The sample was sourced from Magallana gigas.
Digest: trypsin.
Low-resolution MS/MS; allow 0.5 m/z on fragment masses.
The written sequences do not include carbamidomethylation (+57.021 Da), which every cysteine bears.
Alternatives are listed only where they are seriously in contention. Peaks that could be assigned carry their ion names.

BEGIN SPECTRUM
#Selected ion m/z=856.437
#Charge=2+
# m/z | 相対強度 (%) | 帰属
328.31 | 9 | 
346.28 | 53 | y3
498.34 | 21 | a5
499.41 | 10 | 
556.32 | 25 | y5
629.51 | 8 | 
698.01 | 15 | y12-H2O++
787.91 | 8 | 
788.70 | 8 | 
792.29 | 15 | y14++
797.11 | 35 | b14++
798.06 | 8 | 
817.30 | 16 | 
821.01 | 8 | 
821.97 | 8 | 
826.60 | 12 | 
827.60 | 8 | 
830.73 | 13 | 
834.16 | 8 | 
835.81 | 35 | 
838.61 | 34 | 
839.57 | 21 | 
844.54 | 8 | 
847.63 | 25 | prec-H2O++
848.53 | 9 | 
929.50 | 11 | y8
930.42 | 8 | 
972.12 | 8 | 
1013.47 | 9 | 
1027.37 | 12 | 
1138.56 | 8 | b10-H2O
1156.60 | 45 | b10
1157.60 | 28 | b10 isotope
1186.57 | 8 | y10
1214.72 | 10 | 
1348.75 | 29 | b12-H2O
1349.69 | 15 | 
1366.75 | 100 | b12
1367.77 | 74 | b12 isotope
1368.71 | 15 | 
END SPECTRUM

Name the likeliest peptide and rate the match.
ELGLLKEEDEPLPET
Confidence: near certain